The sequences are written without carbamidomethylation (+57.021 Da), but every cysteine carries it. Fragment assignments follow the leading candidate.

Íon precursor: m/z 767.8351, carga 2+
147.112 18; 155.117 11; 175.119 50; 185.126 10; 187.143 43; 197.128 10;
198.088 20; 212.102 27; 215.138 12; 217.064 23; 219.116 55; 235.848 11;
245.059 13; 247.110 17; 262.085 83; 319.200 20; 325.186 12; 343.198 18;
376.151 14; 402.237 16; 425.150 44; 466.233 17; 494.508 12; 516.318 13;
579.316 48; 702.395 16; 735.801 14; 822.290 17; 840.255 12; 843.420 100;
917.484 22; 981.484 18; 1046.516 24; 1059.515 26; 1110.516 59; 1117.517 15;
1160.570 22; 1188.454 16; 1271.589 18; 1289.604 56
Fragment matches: 147.112 y1 | 319.200 y3 | 466.233 y4 | 579.316 y5 | 981.484 y8 | 1110.516 y9 | 262.085 b2 | 425.150 b3 | 402.237 y4-CH4SO | 1046.516 y9-CH4SO | 198.088 b2-CH4SO | 245.059 b2-NH3
Leading candidate: M[Oxidation]NYECEILM[Oxidation]TAK
How sure: very strong
Other candidates: none
PTMs: oxidation on M1 and oxidation on M9; Calculated monoisotopic mass: 1533.6513 Da; Precursor error: +2.8 ppm; Cleavages seen: 7 of 11; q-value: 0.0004; From protein: Uncharacterized protein (B9G79_06935, A0A1Z3ND89); Location: 139-150; Measured neutral mass: 1533.656 Da; Order not fixed by the main ion series: M1-N2, C5-I7, T10-A11
Likely also present: M[Oxidation]VETNDQWIVER (2+), giving 175.119 y1 | 247.110 b2 | 376.151 b3 | 702.395 y5 | 1059.515 y8 | 1160.570 y9 | 1289.604 y10

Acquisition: Experimental condition: organism: Bdellovibrio bacteriovorus; material: cells; extract: whole cell extract; method: Q Exactive, HCD, 120 min gradient. The proteins underwent trypsin digestion. For these spectra the fragmentation method was HCD.